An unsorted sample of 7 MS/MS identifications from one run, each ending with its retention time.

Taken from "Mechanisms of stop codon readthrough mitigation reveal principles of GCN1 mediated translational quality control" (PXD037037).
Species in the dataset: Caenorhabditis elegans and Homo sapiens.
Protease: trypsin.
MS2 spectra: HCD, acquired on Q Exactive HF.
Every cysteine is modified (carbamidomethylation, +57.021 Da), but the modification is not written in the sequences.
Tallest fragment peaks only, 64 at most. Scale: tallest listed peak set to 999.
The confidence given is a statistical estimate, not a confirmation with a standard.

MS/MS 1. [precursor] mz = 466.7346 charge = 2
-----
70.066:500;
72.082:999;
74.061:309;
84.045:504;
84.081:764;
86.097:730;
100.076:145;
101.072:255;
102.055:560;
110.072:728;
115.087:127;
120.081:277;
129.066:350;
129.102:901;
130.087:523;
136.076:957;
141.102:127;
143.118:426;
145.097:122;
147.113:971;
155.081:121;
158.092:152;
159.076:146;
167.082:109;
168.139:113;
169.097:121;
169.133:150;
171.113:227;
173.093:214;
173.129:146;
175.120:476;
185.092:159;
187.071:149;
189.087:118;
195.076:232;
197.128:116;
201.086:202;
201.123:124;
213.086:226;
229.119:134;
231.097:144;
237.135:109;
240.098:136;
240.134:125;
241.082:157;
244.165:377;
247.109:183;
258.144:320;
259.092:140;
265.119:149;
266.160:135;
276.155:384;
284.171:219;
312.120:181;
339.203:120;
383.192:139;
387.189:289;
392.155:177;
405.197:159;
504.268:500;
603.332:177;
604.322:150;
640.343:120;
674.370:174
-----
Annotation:
m/z 72.082: V immonium
m/z 84.045: E-H2O immonium
m/z 84.081: K-NH3 immonium
m/z 102.055: a1
m/z 129.102: y1-H2O
m/z 130.087: y1-NH3
m/z 147.113: y1
m/z 231.097: a2
m/z 241.082: b2-H2O
m/z 258.144: y2-H2O
m/z 259.092: b2
m/z 276.155: y2
m/z 312.120: b3-H2O
m/z 387.189: y3-H2O
m/z 405.197: y3
m/z 504.268: y4
m/z 603.332: y5
m/z 674.370: y6
Hits: {"EEAVVEEK": "high"}
Recorded at 21.3 min

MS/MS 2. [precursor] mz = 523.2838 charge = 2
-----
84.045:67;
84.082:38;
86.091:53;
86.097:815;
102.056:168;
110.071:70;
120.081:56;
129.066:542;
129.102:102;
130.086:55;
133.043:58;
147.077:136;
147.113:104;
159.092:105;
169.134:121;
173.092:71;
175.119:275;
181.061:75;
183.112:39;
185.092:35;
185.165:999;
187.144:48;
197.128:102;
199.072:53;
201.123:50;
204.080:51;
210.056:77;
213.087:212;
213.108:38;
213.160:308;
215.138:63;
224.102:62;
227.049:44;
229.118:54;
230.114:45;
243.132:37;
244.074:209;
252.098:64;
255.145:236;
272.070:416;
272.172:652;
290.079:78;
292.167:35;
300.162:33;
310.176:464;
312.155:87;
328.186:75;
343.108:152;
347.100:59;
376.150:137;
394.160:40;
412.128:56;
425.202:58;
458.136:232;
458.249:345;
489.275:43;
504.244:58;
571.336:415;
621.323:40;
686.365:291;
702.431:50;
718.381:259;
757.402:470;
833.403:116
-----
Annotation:
m/z 84.082: K-NH3 immonium
m/z 86.097: L/I immonium
m/z 129.102: y1-H2O
m/z 130.086: y1-NH3
m/z 147.113: y1
m/z 185.165: a2
m/z 213.160: b2
m/z 292.167: y2-H2O
m/z 310.176: y2
m/z 312.155: internal DPV
m/z 328.186: b3
m/z 376.150: internal PDY
m/z 425.202: y3
m/z 504.244: y4-H2O
m/z 621.323: y5
m/z 718.381: y6
m/z 833.403: y7
Hits: {"VIDPVPDYK": "high"}
Recorded at 77.9 min

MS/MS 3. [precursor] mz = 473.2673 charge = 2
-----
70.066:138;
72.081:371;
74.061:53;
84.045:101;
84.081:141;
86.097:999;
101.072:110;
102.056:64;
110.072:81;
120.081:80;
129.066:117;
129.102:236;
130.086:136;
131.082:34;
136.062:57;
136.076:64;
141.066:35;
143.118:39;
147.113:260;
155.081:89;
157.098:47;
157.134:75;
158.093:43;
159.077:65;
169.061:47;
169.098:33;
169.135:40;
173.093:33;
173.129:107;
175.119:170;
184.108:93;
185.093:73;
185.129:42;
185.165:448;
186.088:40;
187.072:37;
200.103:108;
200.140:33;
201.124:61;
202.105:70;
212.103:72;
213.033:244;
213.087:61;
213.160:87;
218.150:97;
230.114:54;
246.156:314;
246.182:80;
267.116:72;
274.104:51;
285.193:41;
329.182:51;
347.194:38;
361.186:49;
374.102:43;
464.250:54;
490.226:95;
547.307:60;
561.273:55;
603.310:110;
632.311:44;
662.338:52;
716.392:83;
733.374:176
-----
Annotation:
m/z 72.081: V immonium
m/z 84.045: E-H2O immonium
m/z 84.081: K-NH3 immonium
m/z 86.097: L/I immonium
m/z 102.056: E immonium
m/z 129.102: y1-H2O
m/z 130.086: y1-NH3
m/z 147.113: y1
m/z 157.134: internal IA-CO
m/z 159.077: internal AD-CO
m/z 185.129: internal IA
m/z 185.165: a2
m/z 187.072: internal AD
m/z 200.140: y2-H2O
m/z 201.124: y2-NH3
m/z 213.160: b2
m/z 218.150: y2
m/z 274.104: internal ADS
m/z 329.182: y3-H2O
m/z 347.194: y3
m/z 547.307: y5
m/z 662.338: y6
m/z 733.374: y7
Hits: {"VIADSLEAK": "high"}
Another precursor seems to contribute: QTLLEDAR (2+), giving y1 175.119, b2 230.114, y2 246.156, y3 361.186, y4 490.226, y5 603.310, y6 716.392
Recorded at 49.6 min

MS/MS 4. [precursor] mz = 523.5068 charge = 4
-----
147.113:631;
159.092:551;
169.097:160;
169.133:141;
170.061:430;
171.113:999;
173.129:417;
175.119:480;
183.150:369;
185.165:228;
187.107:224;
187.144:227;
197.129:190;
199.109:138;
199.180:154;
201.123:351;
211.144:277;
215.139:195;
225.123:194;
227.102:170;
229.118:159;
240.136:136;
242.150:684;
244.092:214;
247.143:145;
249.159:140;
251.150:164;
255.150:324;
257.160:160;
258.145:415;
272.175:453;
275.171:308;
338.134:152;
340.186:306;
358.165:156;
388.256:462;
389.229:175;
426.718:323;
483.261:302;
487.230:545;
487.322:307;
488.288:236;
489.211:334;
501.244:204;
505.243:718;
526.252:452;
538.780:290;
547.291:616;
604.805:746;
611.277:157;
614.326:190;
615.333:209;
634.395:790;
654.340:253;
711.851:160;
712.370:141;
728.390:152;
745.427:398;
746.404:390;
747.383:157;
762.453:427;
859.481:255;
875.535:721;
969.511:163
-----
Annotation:
m/z 175.119: y1
m/z 338.134: b3-H2O
m/z 426.718: y6++
m/z 483.261: y7++
m/z 538.780: y8-NH3++
m/z 547.291: y8++
m/z 604.805: y9++
m/z 654.340: y10++
m/z 711.851: y11++
Hits: {"EEPLEADVDQLTQYRER": "high"}
Recorded at 118.0 min

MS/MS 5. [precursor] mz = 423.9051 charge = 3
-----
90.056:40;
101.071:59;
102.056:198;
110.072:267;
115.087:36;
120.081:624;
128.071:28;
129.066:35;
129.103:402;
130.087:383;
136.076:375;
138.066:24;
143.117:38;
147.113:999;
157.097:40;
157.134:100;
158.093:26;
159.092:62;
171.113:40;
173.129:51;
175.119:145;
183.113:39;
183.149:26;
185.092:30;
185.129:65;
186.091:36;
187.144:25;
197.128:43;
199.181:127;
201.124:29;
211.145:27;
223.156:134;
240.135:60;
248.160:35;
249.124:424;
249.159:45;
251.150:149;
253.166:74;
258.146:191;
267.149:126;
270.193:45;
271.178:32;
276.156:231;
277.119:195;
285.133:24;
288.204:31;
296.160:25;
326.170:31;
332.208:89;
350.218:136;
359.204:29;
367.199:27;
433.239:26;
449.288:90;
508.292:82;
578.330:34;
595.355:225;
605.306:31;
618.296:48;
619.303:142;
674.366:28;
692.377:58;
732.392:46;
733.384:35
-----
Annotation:
m/z 102.056: E immonium
m/z 110.072: H immonium
m/z 136.076: Y immonium
m/z 158.093: y1-NH3
m/z 175.119: y1
m/z 223.156: a2
m/z 251.150: b2
m/z 270.193: y2-H2O
m/z 271.178: y2-NH3
m/z 288.204: y2
m/z 326.170: internal VEP
m/z 332.208: b3-H2O
m/z 350.218: b3
m/z 449.288: b4
m/z 508.292: y4
m/z 578.330: b5
m/z 674.366: y6-H2O
m/z 692.377: y6
Hits: {"HIVVEPSGYIR": "high"}
Recorded at 74.1 min

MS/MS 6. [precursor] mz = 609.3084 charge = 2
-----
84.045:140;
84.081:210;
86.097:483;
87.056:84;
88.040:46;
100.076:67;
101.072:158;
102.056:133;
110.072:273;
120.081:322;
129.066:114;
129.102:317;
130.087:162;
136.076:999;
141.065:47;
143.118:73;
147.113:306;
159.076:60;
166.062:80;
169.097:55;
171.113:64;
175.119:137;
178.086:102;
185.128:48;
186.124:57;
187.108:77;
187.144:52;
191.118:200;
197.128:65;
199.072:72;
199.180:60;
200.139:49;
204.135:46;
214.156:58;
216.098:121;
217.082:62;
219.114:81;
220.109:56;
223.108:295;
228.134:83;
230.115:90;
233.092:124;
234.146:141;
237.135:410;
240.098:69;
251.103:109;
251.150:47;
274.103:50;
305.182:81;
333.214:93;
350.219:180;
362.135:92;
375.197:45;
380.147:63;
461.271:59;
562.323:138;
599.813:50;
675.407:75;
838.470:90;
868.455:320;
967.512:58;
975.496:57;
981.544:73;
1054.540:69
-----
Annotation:
m/z 84.045: E-H2O immonium
m/z 84.081: K-NH3 immonium
m/z 86.097: L/I immonium
m/z 101.072: Q immonium
m/z 102.056: E immonium
m/z 129.102: y1-H2O
m/z 130.087: y1-NH3
m/z 136.076: Y immonium
m/z 147.113: y1
m/z 223.108: a2
m/z 233.092: b2-H2O
m/z 234.146: y2
m/z 251.103: b2
m/z 333.214: y3
m/z 362.135: b3-H2O
m/z 380.147: b3
m/z 461.271: y4
m/z 562.323: y5
m/z 675.407: y6
m/z 838.470: y7
m/z 967.512: y8
m/z 1054.540: y9
Hits: {"YSEYLTQVSK": "high"}
Recorded at 66.0 min

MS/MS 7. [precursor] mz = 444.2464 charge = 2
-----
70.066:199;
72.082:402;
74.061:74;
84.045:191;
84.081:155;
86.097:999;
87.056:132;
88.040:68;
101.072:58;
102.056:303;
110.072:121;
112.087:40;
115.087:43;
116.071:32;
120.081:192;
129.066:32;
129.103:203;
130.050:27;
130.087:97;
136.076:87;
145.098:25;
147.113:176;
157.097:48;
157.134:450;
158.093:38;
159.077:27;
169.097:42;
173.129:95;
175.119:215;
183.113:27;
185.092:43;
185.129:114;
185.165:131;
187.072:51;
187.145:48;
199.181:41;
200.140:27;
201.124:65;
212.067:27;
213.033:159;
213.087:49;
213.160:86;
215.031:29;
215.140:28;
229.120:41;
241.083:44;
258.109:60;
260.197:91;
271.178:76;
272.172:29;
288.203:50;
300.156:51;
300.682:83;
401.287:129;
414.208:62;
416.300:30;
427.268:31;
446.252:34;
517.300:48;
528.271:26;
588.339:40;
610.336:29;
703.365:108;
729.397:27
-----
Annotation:
m/z 84.045: E-H2O immonium
m/z 84.081: K-NH3 immonium
m/z 86.097: L/I immonium
m/z 88.040: D immonium
m/z 102.056: E immonium
m/z 129.103: y1-H2O
m/z 130.087: y1-NH3
m/z 147.113: y1
m/z 157.134: a2
m/z 185.129: b2
m/z 258.109: internal DAA
m/z 260.197: y2
m/z 300.156: b3
m/z 517.300: y5
m/z 588.339: y6
m/z 703.365: y7
Hits: {"ALDAAGELK": "high"}
Recorded at 49.5 min